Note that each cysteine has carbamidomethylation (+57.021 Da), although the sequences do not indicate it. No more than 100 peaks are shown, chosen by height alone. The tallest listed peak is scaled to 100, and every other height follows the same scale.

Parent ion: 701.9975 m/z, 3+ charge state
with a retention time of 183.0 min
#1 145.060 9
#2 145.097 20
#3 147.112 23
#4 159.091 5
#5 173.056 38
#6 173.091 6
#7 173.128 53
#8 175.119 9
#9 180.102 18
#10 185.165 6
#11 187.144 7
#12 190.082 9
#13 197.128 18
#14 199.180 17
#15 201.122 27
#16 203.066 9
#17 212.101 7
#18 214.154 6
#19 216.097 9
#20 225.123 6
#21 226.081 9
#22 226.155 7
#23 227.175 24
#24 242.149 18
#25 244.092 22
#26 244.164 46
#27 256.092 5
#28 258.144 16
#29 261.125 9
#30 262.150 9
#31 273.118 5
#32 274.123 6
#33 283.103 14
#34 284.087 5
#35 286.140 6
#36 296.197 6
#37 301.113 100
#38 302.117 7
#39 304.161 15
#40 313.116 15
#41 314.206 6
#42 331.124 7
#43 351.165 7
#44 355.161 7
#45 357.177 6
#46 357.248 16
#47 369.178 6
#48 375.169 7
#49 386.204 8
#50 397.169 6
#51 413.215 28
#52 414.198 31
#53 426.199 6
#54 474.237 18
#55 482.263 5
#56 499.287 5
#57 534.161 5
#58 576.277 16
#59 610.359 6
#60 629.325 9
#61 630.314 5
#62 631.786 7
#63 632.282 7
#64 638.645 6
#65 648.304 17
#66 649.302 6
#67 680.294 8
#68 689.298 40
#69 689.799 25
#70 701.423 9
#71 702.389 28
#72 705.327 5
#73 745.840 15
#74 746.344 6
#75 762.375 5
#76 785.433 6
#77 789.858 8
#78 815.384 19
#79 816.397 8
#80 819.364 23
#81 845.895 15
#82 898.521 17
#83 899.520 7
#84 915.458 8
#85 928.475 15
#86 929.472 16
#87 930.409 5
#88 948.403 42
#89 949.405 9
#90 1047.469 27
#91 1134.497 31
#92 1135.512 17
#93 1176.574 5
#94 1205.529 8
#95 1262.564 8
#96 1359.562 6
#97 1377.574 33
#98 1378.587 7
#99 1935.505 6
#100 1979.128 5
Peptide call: GDQILSIN(deam)GASVENEYHEK
Assignment confidence: 0.99
Other possibilities: none
Elemental formula: C89H138N24O35; Precursor error: -2.4 ppm; Share of listed intensity explained: 60%; Backbone bonds with an ion: 15 of 18; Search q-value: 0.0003; Protein match: Protein lin-7 homolog B (TRIADDRAFT_61629, B3SBI5); Order not fixed by the main ion series: G1-D2, L5-S6, H17-E18
Annotation:
| m/z | ion |
|---|---|
| 147.112 | y1 |
| 413.215 | y3 |
| 576.277 | y4 |
| 705.327 | y5 |
| 819.364 | y6 |
| 948.403 | y7 |
| 1047.469 | y8 |
| 1134.497 | y9 |
| 1205.529 | y10 |
| 1262.564 | y11 |
| 631.786 | y11(2+) |
| 1377.574 | y12 |
| 689.298 | y12(2+) |
| 745.840 | y13(2+) |
| 845.895 | y15(2+) |
| 173.056 | b2 |
| 301.113 | b3 |
| 414.198 | b4 |
| 258.144 | y2-18 |
| 1359.562 | y12-18 |
| 680.294 | y12-18(2+) |
| 283.103 | b3-18 |
| 284.087 | b3-17 |
| 397.169 | b4-17 |
| 145.060 | a2 |
| 273.118 | a3 |
| 386.204 | a4 |
| 173.128 | int(LS-28) |
| 199.180 | int(IL-28) |
| 201.122 | int(LS) |
| 214.154 | int(QI-28) |
| 216.097 | int(GAS) |
| 227.175 | int(IL) |
| 242.149 | int(QI) |
| 244.092 | int(DQ) |
| 286.140 | int(IN(deam)G) |
| 296.197 | int(ILS-18) |
| 314.206 | int(ILS) |
| 331.124 | int(N(deam)GAS) |
| 357.177 | int(DQI) |
| 302.117 | b3 isotope |
| 632.282 | y11(2+) isotope |
| 689.799 | y12(2+) isotope |
| 746.344 | y13(2+) isotope |
| 949.405 | y7 isotope |
| 1378.587 | y12 isotope |

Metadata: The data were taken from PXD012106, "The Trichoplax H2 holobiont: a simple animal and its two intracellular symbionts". The sample was sourced from Trichoplax sp. H2. Sample conditions: material: whole animals. Enzymatic digestion was performed using trypsin. Fragment spectra were generated by HCD and measured on Q Exactive.